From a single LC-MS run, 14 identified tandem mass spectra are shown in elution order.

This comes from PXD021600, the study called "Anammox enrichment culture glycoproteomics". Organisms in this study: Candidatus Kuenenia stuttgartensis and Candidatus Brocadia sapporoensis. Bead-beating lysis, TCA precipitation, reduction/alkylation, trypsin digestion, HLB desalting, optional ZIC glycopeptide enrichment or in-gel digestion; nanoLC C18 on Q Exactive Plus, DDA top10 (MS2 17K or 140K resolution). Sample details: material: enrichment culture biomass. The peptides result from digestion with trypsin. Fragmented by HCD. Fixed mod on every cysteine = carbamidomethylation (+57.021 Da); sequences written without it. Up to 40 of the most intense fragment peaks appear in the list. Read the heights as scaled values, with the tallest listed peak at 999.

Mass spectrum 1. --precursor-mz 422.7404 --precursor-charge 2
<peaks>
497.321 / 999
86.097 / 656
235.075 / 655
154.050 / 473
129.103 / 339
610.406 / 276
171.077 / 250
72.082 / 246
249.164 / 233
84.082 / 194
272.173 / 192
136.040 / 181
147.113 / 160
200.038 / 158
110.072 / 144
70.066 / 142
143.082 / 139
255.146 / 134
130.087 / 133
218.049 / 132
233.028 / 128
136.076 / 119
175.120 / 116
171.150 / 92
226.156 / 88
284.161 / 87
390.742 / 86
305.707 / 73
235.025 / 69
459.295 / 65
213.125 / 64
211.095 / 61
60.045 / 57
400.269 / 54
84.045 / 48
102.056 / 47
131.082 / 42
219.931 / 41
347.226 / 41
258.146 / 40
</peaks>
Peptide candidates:
- SM(ox)LPKPR [high]
Fragment assignments: 497.321 -> y4 | 86.097 -> Imm-L/I | 235.075 -> b2 | 610.406 -> y5 | 171.077 -> b2-CH4SO | 249.164 -> y4²⁺ | 84.082 -> Imm-K-NH3 | 272.173 -> y2 | 70.066 -> Imm-P | 255.146 -> y2-NH3 | 175.120 -> y1 | 226.156 -> int. PK | 284.161 -> b3-CH4SO | 390.742 -> parent-CH4SO²⁺ | 305.707 -> y5²⁺ | 60.045 -> a1 | 400.269 -> y3

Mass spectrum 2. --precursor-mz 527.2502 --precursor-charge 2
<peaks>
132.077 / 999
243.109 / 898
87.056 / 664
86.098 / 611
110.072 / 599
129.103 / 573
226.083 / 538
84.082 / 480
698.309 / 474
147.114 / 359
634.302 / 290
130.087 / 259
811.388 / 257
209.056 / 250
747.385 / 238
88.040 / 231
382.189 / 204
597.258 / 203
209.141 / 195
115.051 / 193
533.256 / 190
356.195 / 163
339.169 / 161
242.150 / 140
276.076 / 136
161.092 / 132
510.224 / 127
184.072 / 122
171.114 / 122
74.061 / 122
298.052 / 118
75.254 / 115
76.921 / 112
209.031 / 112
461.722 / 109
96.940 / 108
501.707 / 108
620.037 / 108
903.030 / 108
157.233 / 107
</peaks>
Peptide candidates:
- NQLTSM(ox)SEK [high]
Fragment assignments: 243.109 -> b2 | 87.056 -> a1 | 86.098 -> Imm-L/I | 129.103 -> y1-H2O | 226.083 -> b2-NH3 | 84.082 -> Imm-K-NH3 | 698.309 -> y6 | 147.114 -> y1 | 130.087 -> y1-NH3 | 811.388 -> y7 | 597.258 -> y5 | 533.256 -> y5-CH4SO | 356.195 -> b3 | 339.169 -> b3-NH3 | 242.150 -> int. QL | 510.224 -> y4 | 74.061 -> Imm-T | 461.722 -> y8-NH3²⁺

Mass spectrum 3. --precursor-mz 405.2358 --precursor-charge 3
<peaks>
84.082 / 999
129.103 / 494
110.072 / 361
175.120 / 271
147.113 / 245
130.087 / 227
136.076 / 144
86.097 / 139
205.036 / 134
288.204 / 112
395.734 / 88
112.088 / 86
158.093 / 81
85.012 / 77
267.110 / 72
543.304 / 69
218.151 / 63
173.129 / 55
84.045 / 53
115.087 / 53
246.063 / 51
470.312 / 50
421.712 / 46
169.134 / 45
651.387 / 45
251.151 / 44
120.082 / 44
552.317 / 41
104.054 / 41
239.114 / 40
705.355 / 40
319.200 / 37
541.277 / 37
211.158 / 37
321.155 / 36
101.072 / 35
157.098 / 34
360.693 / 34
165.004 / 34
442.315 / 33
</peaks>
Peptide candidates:
- KDEGRVPITAK [fairly high]
Fragment assignments: 84.082 -> Imm-K-NH3 | 129.103 -> y1-H2O | 147.113 -> y1 | 130.087 -> y1-NH3 | 86.097 -> Imm-L/I | 112.088 -> Imm-R-NH3 | 543.304 -> y10²⁺ | 218.151 -> y2 | 84.045 -> Imm-E-H2O | 319.200 -> y3

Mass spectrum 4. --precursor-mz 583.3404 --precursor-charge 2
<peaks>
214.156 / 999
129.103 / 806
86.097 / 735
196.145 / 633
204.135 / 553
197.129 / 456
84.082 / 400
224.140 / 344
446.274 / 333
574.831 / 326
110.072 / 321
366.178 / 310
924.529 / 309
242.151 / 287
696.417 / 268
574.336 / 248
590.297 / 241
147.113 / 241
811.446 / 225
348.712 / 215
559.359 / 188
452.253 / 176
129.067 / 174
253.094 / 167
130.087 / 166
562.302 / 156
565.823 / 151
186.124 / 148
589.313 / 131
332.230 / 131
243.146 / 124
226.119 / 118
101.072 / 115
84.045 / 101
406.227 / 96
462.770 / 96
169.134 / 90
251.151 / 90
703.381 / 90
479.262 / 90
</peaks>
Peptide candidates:
- QIIDHINKGK [high]
Fragment assignments: 214.156 -> a2 | 129.103 -> y1-H2O | 86.097 -> Imm-L/I | 204.135 -> y2 | 84.082 -> Imm-K-NH3 | 224.140 -> b2-H2O | 446.274 -> y4 | 574.831 -> parent-NH3²⁺ | 110.072 -> Imm-H | 366.178 -> int. IDH | 924.529 -> y8 | 242.151 -> b2 | 696.417 -> y6 | 574.336 -> parent-H2O²⁺ | 590.297 -> b5-NH3 | 147.113 -> y1 | 811.446 -> y7 | 348.712 -> y6²⁺ | 559.359 -> y5 | 452.253 -> b4-H2O | 253.094 -> int. DH | 130.087 -> y1-NH3 | 186.124 -> y2-H2O | 589.313 -> b5-H2O | 332.230 -> y3 | 243.146 -> int. NK | 101.072 -> a1 | 84.045 -> Imm-Q-NH3 | 406.227 -> y7²⁺ | 462.770 -> y8²⁺ | 251.151 -> int. HI | 703.381 -> b6-NH3 | 479.262 -> int. IIDH

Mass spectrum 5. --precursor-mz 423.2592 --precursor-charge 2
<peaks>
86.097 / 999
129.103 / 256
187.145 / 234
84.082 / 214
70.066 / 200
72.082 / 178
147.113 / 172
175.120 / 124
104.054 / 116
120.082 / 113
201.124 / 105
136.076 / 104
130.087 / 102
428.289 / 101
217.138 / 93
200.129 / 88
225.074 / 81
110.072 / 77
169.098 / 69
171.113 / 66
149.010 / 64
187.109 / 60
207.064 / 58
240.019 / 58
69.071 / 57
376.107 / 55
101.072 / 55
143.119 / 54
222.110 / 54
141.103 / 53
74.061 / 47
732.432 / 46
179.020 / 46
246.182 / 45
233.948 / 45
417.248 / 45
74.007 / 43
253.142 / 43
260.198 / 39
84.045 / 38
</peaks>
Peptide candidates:
- IGSGSVVVK [high]
Fragment assignments: 86.097 -> Imm-L/I | 129.103 -> y1-H2O | 84.082 -> Imm-K-NH3 | 72.082 -> Imm-V | 147.113 -> y1 | 130.087 -> y1-NH3 | 171.113 -> b2 | 143.119 -> a2 | 732.432 -> y8 | 246.182 -> y2

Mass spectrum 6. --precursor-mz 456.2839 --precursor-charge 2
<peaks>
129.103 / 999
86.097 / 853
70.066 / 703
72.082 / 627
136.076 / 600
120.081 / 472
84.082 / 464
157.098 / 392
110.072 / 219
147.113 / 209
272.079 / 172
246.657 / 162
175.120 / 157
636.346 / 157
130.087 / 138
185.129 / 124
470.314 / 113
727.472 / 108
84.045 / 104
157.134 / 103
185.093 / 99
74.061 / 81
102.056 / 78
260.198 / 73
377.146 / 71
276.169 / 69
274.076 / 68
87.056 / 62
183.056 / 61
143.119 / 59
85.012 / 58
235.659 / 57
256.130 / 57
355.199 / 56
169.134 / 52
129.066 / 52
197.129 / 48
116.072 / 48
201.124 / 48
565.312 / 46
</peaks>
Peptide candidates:
- SPPASVLLK [fairly high]
Fragment assignments: 129.103 -> y1-H2O | 86.097 -> Imm-L/I | 70.066 -> Imm-P | 72.082 -> Imm-V | 84.082 -> Imm-K-NH3 | 157.098 -> a2 | 147.113 -> y1 | 130.087 -> y1-NH3 | 727.472 -> y7 | 185.093 -> b2 | 260.198 -> y2 | 256.130 -> int. PAS | 355.199 -> int. PASV

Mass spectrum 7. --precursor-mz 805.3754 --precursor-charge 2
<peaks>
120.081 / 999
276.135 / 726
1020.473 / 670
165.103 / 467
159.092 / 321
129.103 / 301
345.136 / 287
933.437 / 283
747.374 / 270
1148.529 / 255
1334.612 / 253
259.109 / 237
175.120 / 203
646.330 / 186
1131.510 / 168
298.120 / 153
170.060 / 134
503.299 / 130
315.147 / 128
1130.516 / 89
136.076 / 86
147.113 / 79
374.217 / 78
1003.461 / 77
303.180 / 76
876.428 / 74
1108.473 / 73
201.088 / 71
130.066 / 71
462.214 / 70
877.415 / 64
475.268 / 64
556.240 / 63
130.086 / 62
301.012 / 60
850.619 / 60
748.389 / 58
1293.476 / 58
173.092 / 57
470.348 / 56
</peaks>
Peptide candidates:
- FQWQSGETGNTAQR [high]
Fragment assignments: 120.081 -> Imm-F | 276.135 -> b2 | 1020.473 -> y10 | 159.092 -> Imm-W | 933.437 -> y9 | 747.374 -> y7 | 1148.529 -> y11 | 1334.612 -> y12 | 259.109 -> b2-NH3 | 175.120 -> y1 | 646.330 -> y6 | 1131.510 -> y11-NH3 | 315.147 -> int. QW | 1130.516 -> y11-H2O | 374.217 -> y3 | 1003.461 -> y10-NH3 | 303.180 -> y2 | 876.428 -> y8 | 462.214 -> b3 | 475.268 -> y4 | 173.092 -> int. TA

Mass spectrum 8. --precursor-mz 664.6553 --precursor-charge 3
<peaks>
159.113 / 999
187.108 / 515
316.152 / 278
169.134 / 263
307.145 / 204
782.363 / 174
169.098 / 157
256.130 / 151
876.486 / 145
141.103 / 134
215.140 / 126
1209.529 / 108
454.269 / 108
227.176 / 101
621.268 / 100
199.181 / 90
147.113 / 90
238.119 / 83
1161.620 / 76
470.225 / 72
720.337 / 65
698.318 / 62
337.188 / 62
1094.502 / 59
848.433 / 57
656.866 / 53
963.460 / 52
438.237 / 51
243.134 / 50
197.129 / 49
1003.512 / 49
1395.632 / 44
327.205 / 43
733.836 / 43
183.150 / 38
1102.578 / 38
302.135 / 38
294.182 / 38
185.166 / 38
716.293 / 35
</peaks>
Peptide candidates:
- SVELPASVDMDKVNAECK [high]
Fragment assignments: 159.113 -> a2 | 187.108 -> b2 | 316.152 -> b3 | 307.145 -> y2 | 782.363 -> y14²⁺ | 169.098 -> b2-H2O | 256.130 -> int. PAS | 215.140 -> int. EL-CO | 1209.529 -> y10 | 621.268 -> y5 | 147.113 -> y1 | 238.119 -> int. PAS-H2O | 470.225 -> int. PASVD | 720.337 -> y6 | 698.318 -> y12²⁺ | 1094.502 -> y9 | 848.433 -> y7 | 963.460 -> y8 | 243.134 -> int. EL | 1395.632 -> y12 | 733.836 -> y13²⁺ | 302.135 -> y5-H2O²⁺

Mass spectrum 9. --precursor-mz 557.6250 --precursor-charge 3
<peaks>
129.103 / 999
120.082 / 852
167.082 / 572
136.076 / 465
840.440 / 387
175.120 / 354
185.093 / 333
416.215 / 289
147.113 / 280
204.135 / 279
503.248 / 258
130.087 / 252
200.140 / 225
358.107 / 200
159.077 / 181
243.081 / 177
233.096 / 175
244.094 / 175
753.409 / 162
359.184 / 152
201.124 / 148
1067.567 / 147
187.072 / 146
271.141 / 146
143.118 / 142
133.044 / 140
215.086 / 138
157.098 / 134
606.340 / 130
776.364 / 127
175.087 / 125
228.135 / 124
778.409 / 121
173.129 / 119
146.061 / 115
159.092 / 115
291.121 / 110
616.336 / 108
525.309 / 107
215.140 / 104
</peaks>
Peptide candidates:
- VPTGLGPSSVCLSPDGK [fairly high]
Fragment assignments: 129.103 -> y1-H2O | 416.215 -> y4 | 147.113 -> y1 | 204.135 -> y2 | 503.248 -> y5 | 130.087 -> y1-NH3 | 133.044 -> Imm-C(cam) | 776.364 -> y7 | 778.409 -> b9-H2O | 616.336 -> y6 | 525.309 -> b6

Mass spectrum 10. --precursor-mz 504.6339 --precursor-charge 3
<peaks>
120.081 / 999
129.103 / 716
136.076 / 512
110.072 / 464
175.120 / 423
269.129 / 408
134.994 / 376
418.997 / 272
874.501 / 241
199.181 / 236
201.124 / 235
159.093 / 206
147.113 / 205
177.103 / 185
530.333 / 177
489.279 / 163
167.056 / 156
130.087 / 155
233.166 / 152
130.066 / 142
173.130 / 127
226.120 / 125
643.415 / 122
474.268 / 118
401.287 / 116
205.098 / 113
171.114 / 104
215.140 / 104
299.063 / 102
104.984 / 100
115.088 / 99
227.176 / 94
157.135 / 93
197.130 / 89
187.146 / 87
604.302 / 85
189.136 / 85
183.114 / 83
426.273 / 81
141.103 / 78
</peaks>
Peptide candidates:
- KTLTPQEAIELIR [fairly high]
Fragment assignments: 175.120 -> y1 | 530.333 -> y4 | 643.415 -> y5 | 401.287 -> y3 | 426.273 -> b4-H2O

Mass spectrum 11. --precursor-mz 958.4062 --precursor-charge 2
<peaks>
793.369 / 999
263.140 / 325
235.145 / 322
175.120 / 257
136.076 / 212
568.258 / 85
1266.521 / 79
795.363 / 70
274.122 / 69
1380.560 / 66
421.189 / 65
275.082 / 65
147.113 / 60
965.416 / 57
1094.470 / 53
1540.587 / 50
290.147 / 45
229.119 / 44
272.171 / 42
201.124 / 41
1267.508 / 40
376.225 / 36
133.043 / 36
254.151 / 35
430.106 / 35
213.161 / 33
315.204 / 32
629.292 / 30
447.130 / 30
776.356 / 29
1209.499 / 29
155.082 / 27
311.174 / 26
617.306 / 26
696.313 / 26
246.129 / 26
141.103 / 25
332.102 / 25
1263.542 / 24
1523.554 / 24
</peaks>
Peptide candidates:
- YVICNGDEGDPGAFMDR [high]
Fragment assignments: 793.369 -> y7 | 263.140 -> b2 | 235.145 -> a2 | 175.120 -> y1 | 136.076 -> Imm-Y | 568.258 -> y4 | 1266.521 -> y12 | 274.122 -> int. IC | 1380.560 -> y13 | 421.189 -> y3 | 275.082 -> int. CN | 965.416 -> y9 | 1094.470 -> y10 | 1540.587 -> y14 | 290.147 -> y2 | 376.225 -> b3 | 133.043 -> Imm-C(cam) | 213.161 -> int. VI | 447.130 -> int. CNGD | 1209.499 -> y11 | 155.082 -> int. PG | 696.313 -> y6 | 246.129 -> int. IC-CO | 332.102 -> int. CNG | 1523.554 -> y14-NH3

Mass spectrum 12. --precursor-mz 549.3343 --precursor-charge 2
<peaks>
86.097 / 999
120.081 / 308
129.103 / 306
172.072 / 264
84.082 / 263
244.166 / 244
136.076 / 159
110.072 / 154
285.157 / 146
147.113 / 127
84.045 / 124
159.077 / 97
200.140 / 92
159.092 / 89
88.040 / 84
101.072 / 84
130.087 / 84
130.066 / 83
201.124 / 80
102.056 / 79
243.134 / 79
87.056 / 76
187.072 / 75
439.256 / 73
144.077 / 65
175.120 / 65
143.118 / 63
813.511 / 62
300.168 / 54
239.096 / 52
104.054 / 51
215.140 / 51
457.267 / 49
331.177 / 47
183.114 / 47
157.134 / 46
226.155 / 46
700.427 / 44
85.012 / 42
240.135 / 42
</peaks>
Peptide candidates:
- NGILEITLPK [high]
Fragment assignments: 86.097 -> Imm-L/I | 129.103 -> y1-H2O | 172.072 -> b2 | 84.082 -> Imm-K-NH3 | 244.166 -> y2 | 285.157 -> b3 | 147.113 -> y1 | 84.045 -> Imm-E-H2O | 130.087 -> y1-NH3 | 102.056 -> Imm-E | 243.134 -> int. LE | 87.056 -> a1 | 144.077 -> a2 | 813.511 -> y7 | 215.140 -> int. IT | 457.267 -> int. LEIT | 226.155 -> y2-H2O | 700.427 -> y6

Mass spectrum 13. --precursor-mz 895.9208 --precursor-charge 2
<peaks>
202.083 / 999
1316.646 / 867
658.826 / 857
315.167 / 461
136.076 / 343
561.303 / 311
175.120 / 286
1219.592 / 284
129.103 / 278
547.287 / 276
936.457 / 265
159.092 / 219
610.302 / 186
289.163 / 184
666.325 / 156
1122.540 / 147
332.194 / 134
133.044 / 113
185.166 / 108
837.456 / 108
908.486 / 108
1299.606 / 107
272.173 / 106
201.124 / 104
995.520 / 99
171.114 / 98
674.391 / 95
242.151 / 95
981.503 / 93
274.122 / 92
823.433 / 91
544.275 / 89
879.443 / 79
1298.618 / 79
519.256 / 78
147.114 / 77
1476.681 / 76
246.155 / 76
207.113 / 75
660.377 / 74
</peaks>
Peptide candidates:
- SNLCPPWGNVFTENR [high]
Fragment assignments: 202.083 -> b2 | 1316.646 -> y11 | 658.826 -> y11²⁺ | 315.167 -> b3 | 175.120 -> y1 | 1219.592 -> y10 | 936.457 -> y8 | 159.092 -> Imm-W | 610.302 -> y10²⁺ | 289.163 -> y2 | 666.325 -> y5 | 1122.540 -> y9 | 133.044 -> Imm-C(cam) | 1299.606 -> y11-NH3 | 274.122 -> int. LC | 879.443 -> y7 | 519.256 -> y4 | 1476.681 -> y12

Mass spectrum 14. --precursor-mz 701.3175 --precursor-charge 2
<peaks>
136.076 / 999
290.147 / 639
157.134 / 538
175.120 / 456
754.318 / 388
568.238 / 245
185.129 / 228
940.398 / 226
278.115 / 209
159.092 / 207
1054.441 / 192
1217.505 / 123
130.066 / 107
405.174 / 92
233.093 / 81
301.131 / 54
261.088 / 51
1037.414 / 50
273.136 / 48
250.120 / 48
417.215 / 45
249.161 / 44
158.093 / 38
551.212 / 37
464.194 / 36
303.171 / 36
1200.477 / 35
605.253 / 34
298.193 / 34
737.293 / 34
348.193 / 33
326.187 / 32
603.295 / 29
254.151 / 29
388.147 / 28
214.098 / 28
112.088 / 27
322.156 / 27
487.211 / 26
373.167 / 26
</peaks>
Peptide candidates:
- ALYNWWYDDR [high]
Fragment assignments: 136.076 -> Imm-Y | 290.147 -> y2 | 157.134 -> a2 | 175.120 -> y1 | 754.318 -> y5 | 568.238 -> y4 | 185.129 -> b2 | 940.398 -> y6 | 278.115 -> int. YN | 159.092 -> Imm-W | 1054.441 -> y7 | 1217.505 -> y8 | 405.174 -> y3 | 301.131 -> int. NW | 1037.414 -> y7-NH3 | 273.136 -> int. NW-CO | 250.120 -> int. YN-CO | 158.093 -> y1-NH3 | 551.212 -> y4-NH3 | 464.194 -> int. YNW | 1200.477 -> y8-NH3 | 737.293 -> y5-NH3 | 348.193 -> b3 | 388.147 -> y3-NH3 | 112.088 -> Imm-R-NH3 | 487.211 -> int. NWW | 373.167 -> int. WW